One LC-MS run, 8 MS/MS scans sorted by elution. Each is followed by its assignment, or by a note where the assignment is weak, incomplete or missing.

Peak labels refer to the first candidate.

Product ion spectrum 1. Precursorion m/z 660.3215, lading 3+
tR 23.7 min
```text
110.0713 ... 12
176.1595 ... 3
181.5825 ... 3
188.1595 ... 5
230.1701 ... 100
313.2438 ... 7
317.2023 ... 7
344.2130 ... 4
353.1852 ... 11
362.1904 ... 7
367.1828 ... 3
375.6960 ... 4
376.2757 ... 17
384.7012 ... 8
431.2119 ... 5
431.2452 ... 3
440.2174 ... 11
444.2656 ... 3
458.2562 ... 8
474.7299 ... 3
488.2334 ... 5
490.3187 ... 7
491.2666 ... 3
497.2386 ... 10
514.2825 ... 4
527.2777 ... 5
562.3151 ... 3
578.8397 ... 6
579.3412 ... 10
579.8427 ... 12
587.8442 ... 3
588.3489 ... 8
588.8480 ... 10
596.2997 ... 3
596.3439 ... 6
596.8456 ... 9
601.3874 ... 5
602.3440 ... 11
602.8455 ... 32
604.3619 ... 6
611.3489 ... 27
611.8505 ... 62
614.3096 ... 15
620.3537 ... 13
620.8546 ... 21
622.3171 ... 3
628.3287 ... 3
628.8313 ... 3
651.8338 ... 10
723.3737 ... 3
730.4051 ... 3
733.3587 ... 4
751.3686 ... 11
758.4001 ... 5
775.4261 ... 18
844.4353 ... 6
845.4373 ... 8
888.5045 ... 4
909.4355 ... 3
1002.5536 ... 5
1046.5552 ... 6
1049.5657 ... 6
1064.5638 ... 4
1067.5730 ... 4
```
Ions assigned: y1 at 376.2757; y2 at 490.3187; y3 at 604.3619; y5 at 775.4261; y6 at 888.5045; y7 at 1002.5536; b1 at 344.2130; b2 at 458.2562; y5-NH3 at 758.4001; b3-H3PO4 at 527.2777; b4-H3PO4 at 614.3096; b5-H3PO4 at 751.3686; b6-H3PO4(2+) at 440.2174; b7-H3PO4(2+) at 497.2386; imm H at 110.0713; tag ion at 230.1701
Proposed peptide: [TMT6plex]-NNS[Phospho]SHQNINGNNK[TMT6plex]
Reliability: 0.75
Other contenders: [TMT6plex]-NNSS[Phospho]HQNINGNNK[TMT6plex] (confidence 0.20)
Localization is not certain.

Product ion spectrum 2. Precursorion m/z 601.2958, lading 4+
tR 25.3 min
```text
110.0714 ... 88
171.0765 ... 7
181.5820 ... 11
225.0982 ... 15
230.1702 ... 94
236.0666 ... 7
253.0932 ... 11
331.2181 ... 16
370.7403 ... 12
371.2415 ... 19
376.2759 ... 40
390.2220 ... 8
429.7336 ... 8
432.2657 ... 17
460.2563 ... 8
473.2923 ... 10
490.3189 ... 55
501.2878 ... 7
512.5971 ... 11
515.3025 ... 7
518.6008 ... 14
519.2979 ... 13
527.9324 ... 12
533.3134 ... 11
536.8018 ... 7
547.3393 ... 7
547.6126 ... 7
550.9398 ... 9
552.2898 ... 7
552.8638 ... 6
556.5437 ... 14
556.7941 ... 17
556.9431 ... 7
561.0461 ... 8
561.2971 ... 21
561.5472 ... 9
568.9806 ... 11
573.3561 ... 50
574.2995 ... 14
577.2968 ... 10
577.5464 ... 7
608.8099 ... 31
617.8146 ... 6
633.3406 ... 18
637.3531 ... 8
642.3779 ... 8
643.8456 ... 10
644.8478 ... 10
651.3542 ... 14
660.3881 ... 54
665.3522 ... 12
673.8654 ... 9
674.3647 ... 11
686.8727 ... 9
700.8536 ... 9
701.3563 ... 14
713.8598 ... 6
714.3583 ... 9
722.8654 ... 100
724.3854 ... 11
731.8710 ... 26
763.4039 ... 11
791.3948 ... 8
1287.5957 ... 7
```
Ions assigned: y1 at 376.2759; y2 at 490.3189; y3 at 637.3531; y4 at 724.3854; b1 at 331.2181; b2 at 432.2657; b3 at 533.3134; b5 at 763.4039; b6(2+) at 460.2563; b8(2+) at 574.2995; y2-NH3 at 473.2923; y3-CH4SO at 573.3561; y4-CH4SO at 660.3881; b3-H2O at 515.3025; b9-H3PO4(2+) at 608.8099; b10-H3PO4(2+) at 665.3522; imm H at 110.0714; tag ion at 230.1702
Proposed peptide: [TMT6plex]-TTTTERNNS[Phospho]INHSM[Oxidation]NK[TMT6plex]
Reliability: 0.98
Mods: a TMT 6/10/11-plex tag on the N-terminus, phosphorylation on S9, oxidation on M14 and a TMT 6/10/11-plex tag on K16

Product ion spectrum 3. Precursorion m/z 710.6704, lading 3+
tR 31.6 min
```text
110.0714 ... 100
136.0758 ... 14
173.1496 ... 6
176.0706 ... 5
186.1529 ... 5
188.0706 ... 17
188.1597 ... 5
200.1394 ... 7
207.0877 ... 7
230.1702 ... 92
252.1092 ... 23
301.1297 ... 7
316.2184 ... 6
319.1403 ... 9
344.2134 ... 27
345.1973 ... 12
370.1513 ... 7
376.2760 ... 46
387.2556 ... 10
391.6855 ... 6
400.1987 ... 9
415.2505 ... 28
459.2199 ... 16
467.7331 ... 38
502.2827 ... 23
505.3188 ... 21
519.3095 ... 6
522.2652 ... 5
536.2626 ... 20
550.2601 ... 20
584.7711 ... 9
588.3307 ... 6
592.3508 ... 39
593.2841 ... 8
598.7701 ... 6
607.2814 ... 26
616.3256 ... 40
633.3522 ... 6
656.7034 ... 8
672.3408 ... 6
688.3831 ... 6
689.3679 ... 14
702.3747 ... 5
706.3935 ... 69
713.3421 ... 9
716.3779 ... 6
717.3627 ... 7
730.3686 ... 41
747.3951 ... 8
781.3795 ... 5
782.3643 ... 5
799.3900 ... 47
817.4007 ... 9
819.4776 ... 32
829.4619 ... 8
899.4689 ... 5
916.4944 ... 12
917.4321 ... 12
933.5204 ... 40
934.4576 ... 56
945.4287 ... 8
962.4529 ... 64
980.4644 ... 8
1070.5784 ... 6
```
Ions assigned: y1 at 376.2760; y2 at 505.3188; y3 at 592.3508; y4 at 706.3935; y5 at 819.4776; y6 at 933.5204; y7 at 1070.5784; b1 at 344.2134; b2 at 415.2505; b3 at 502.2827; b4 at 616.3256; b5 at 730.3686; y4-H2O at 688.3831; y4-NH3 at 689.3679; y6-NH3 at 916.4944; b5-NH3 at 713.3421; b6-H3PO4 at 799.3900; b7-H3PO4 at 962.4529; b8-H3PO4(2+) at 550.2601; b9-H3PO4(2+) at 607.2814; a1 at 316.2184; a2 at 387.2556; a4 at 588.3307; a5 at 702.3747; internal HN at 252.1092; internal YH at 301.1297; imm H at 110.0714; imm Y at 136.0758; tag ion at 230.1702
Proposed peptide: [TMT6plex]-NASNNS[Phospho]YHNINSEK[TMT6plex]
Reliability: 0.99
Mods: a TMT 6/10/11-plex tag on the N-terminus, phosphorylation on S6 and a TMT 6/10/11-plex tag on K14

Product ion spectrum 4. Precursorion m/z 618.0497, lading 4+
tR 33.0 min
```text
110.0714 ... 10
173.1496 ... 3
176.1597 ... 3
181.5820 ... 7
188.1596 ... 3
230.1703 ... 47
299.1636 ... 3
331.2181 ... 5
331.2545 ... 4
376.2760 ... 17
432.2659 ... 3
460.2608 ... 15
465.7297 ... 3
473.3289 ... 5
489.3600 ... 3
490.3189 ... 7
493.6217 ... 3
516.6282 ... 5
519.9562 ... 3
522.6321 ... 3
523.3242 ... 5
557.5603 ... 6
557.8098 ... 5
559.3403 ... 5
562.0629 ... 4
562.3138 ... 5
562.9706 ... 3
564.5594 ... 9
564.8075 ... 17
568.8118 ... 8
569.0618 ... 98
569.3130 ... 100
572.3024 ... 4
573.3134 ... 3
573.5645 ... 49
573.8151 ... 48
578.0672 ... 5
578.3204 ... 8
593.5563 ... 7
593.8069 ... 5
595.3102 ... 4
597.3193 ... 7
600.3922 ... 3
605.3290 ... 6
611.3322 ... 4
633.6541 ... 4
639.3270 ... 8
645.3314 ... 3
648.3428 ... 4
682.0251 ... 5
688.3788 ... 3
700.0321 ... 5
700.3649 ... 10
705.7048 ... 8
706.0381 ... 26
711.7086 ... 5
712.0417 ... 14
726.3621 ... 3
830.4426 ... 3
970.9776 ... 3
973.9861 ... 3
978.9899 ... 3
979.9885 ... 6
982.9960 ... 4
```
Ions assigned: y1 at 376.2760; y2 at 490.3189; b1 at 331.2181; b2 at 460.2608; b3 at 597.3193; b3(2+) at 299.1636; b4 at 726.3621; y3-H3PO4 at 559.3403; y4-H3PO4 at 688.3788; y5-H3PO4(2+) at 523.3242; a2 at 432.2659; precursor-H3PO4(4+) at 593.5563; imm H at 110.0714; tag ion at 230.1703; precursor-H3PO4(4+) isotope at 593.8069
Proposed peptide: [TMT6plex]-TEHES[Phospho]YNRK[TMT6plex]ES[Phospho]NK[TMT6plex]
Reliability: 0.50
Other contenders: [TMT6plex]-TEHESY[Phospho]NRK[TMT6plex]ES[Phospho]NK[TMT6plex] (confidence 0.35)
Localization is not certain.

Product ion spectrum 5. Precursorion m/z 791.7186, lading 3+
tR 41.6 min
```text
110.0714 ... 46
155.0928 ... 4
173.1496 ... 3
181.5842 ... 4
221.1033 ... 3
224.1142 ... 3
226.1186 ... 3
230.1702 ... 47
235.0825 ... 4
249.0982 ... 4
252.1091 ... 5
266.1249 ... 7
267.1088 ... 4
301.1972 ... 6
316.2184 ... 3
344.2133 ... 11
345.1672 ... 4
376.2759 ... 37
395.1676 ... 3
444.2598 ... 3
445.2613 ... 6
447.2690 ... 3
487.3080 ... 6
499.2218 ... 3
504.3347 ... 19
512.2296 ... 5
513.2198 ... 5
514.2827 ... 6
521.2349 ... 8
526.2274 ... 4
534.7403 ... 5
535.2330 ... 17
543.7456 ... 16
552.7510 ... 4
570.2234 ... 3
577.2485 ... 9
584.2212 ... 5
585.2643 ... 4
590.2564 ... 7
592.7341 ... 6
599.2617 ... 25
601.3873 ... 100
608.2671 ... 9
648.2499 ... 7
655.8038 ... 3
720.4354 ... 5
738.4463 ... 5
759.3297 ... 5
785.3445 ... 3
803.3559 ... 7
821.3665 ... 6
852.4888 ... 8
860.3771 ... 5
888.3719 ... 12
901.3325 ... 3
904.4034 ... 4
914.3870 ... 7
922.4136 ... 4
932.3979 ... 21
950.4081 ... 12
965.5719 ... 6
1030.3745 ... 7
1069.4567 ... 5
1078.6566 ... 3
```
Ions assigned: y1 at 376.2759; y2 at 504.3347; y3 at 601.3873; y3(2+) at 301.1972; y4 at 738.4463; y5 at 852.4888; y6 at 965.5719; y7 at 1078.6566; b1 at 344.2133; b2 at 445.2613; b5 at 901.3325; b6 at 1030.3745; b7(2+) at 584.2212; b8(2+) at 648.2499; y2-NH3 at 487.3080; y4-H2O at 720.4354; b3-H3PO4 at 514.2827; b5-H3PO4 at 803.3559; b6-H3PO4 at 932.3979; b7-H3PO4 at 1069.4567; b7-H3PO4(2+) at 535.2330; b8-H3PO4(2+) at 599.2617; b9-H3PO4(2+) at 655.8038; a1 at 316.2184; internal NH-CO at 224.1142; internal PQ at 226.1186; internal EH-H2O at 249.0982; internal NH at 252.1091; internal HQ at 266.1249; internal EH at 267.1088; internal EHQ at 395.1676; imm H at 110.0714; tag ion at 230.1702
Proposed peptide: [TMT6plex]-NTS[Phospho]C[Carbamidomethyl]EEHQIINHPQK[TMT6plex]
Reliability: 0.98
Mods: a TMT 6/10/11-plex tag on the N-terminus, phosphorylation on S3, carbamidomethylation on C4 and a TMT 6/10/11-plex tag on K15

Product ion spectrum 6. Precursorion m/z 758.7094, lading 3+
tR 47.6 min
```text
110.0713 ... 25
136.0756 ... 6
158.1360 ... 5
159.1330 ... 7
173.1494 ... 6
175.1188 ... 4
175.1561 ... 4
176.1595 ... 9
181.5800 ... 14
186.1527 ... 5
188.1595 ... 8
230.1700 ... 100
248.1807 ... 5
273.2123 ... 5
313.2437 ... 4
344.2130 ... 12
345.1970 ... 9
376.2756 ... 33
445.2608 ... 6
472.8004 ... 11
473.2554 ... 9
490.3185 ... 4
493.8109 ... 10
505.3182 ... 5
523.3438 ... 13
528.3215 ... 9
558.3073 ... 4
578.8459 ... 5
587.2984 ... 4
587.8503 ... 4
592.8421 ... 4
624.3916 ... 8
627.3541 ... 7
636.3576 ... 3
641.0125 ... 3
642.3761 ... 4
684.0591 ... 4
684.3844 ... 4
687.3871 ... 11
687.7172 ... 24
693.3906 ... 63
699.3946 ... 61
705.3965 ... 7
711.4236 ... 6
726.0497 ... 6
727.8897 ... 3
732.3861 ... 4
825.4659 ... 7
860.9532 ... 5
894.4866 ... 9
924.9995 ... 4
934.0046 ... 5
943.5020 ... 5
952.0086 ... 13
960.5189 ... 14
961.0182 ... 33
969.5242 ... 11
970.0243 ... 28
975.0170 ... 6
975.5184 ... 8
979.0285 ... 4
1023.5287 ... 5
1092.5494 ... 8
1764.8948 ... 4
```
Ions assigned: y1 at 376.2756; y2 at 523.3438; y3 at 624.3916; y4 at 711.4236; y5 at 825.4659; b1 at 344.2130; b2 at 473.2554; b4(2+) at 493.8109; y6-H3PO4 at 894.4866; y7-H3PO4 at 1023.5287; b5-H3PO4(2+) at 528.3215; b6-H3PO4(2+) at 592.8421; a2 at 445.2608; precursor-H3PO4(3+) at 726.0497; tag ion at 230.1700
Proposed peptide: [TMT6plex]-NEK[TMT6plex]RS[Phospho]ES[Phospho]NSTFK[TMT6plex]
Reliability: 0.95
Mods: a TMT 6/10/11-plex tag on the N-terminus, a TMT 6/10/11-plex tag on K3, phosphorylation on S5, phosphorylation on S7 and a TMT 6/10/11-plex tag on K12

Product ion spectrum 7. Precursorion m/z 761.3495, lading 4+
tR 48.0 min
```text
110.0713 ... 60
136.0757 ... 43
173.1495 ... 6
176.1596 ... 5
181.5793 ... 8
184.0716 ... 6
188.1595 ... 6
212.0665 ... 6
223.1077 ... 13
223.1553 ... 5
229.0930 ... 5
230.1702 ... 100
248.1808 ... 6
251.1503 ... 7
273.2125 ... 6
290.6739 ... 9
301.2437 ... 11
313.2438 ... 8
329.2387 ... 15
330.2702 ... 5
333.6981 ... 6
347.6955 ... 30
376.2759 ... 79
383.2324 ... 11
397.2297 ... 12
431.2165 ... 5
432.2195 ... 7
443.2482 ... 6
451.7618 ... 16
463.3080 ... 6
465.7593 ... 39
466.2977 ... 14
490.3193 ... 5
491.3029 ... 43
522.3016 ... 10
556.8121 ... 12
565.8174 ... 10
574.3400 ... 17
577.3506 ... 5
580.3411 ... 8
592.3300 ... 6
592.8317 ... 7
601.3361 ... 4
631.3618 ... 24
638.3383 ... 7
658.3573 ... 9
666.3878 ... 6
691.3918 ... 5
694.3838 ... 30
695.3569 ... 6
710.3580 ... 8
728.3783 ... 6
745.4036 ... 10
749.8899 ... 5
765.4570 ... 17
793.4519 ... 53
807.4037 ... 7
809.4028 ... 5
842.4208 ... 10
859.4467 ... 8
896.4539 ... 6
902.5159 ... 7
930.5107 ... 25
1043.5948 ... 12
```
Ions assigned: y1 at 376.2759; y2 at 491.3029; y3 at 638.3383; y4 at 695.3569; y5 at 809.4028; b1 at 329.2387; b2 at 466.2977; b3 at 580.3411; b3(2+) at 290.6739; b4 at 694.3838; b4(2+) at 347.6955; b5 at 793.4519; b5(2+) at 397.2297; b6 at 930.5107; b6(2+) at 465.7593; b7 at 1043.5948; b7(2+) at 522.3016; b8(2+) at 565.8174; b9(2+) at 601.3361; b10(2+) at 658.3573; y3-CH4SO at 574.3400; y4-CH4SO at 631.3618; y5-CH4SO at 745.4036; y6-CH4SO at 859.4467; b8-H2O(2+) at 556.8121; b9-H2O(2+) at 592.3300; b12-H3PO4(2+) at 749.8899; b13-H3PO4(2+) at 807.4037; a1 at 301.2437; a4 at 666.3878; a5 at 765.4570; a6 at 902.5159; internal HI-CO at 223.1553; internal NN at 229.0930; internal HI at 251.1503; imm H at 110.0713; imm Y at 136.0757; tag ion at 230.1702; b9-H2O(2+) isotope at 592.8317
Proposed peptide: [TMT6plex]-VHNNVHISANS[Phospho]NDGTSYNNGM[Oxidation]DK[TMT6plex]
Reliability: 0.80
Other contenders: [TMT6plex]-VHNNVHIS[Phospho]ANSNDGTSYNNGM[Oxidation]DK[TMT6plex] (confidence 0.15)
Localization is not certain.

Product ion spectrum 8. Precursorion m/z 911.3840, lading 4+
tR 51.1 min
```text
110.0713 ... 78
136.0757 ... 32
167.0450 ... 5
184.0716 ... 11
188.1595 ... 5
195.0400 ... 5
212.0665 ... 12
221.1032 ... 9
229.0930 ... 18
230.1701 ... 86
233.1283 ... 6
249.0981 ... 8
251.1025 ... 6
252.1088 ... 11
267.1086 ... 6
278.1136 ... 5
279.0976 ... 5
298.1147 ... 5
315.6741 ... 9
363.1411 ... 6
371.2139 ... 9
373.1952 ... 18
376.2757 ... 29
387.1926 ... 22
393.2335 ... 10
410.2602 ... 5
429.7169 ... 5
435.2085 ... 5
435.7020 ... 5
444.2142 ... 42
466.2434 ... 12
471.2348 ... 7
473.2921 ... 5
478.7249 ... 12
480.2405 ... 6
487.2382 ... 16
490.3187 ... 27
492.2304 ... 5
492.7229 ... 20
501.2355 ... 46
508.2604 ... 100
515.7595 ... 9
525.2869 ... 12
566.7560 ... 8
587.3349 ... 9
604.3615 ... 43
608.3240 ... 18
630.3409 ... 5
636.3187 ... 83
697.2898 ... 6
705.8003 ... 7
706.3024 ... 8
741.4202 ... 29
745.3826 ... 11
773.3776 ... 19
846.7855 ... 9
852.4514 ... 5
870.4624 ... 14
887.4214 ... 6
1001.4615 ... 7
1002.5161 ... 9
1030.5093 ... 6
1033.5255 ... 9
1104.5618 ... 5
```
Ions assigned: y1 at 376.2757; y2 at 490.3187; y3 at 604.3615; y4 at 741.4202; y4(2+) at 371.2139; y5 at 870.4624; y6 at 1033.5255; y7 at 1104.5618; b1 at 393.2335; b2 at 508.2604; b3 at 636.3187; b4 at 773.3776; b4(2+) at 387.1926; b5 at 887.4214; b5(2+) at 444.2142; b6 at 1001.4615; b6(2+) at 501.2355; b7(2+) at 566.7560; b9(2+) at 705.8003; y2-NH3 at 473.2921; y3-NH3 at 587.3349; y5-H2O at 852.4514; b5-H2O(2+) at 435.2085; b5-NH3(2+) at 435.7020; b6-H2O(2+) at 492.2304; b6-NH3(2+) at 492.7229; b9-NH3(2+) at 697.2898; a3 at 608.3240; a4 at 745.3826; internal NN at 229.0930; internal EH-H2O at 249.0981; internal YD-CO at 251.1025; internal HN at 252.1088; internal EH at 267.1086; internal YD at 279.0976; imm H at 110.0713; imm Y at 136.0757; tag ion at 230.1701; b9(2+) isotope at 706.3024
Proposed peptide: [TMT6plex]-YDQHNNMYDY[Phospho]NNNNNNSNAYEHNNK[TMT6plex]
Reliability: 0.50
Other contenders: [TMT6plex]-YDQHNNMYDYNNNNNNS[Phospho]NAYEHNNK[TMT6plex] (confidence 0.45); [TMT6plex]-YDQHNNMY[Phospho]DYNNNNNNSNAYEHNNK[TMT6plex] (confidence 0.05)
Localization is not certain.

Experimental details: Sample source (organism): Plasmodium falciparum 3D7. The study examines the role of the calcium-dependent phosphatase PP7 in asexual blood-stage Plasmodium falciparum using a rapamycin-inducible DiCre gene disruption line. Schizonts from vehicle (DMSO) and rapamycin-treated PP7-HA:loxP parasites (five replicates each) were pooled into one TMT10plex set for phosphoproteomics, so each run mixes both conditions. Saponin-lysed schizont pellets, urea lysis, LysC/trypsin digestion, TMT10plex labelling and pooling, SMOAC (TiO2 then Fe-NTA) phosphopeptide enrichment, basic reversed-phase fractionation; Orbitrap Eclipse with HCD MS2 or SPS-MS3 acquisition. Conditions of this sample: strain: 3D7 DiCre PP7-HA:loxP; material: schizonts (saponin-lysed parasite pellet); medium: RPMI 1640 with Albumax II in human erythrocytes; extract: SMOAC phosphopeptide enrichment, basic reversed-phase fractionation; tmt channels: vehicle (DMSO) vs rapamycin-induced PP7 disruption, 5 each; fraction: fraction 4. Digestion: trypsin. Fragment spectra were generated by HCD and measured on Orbitrap Eclipse.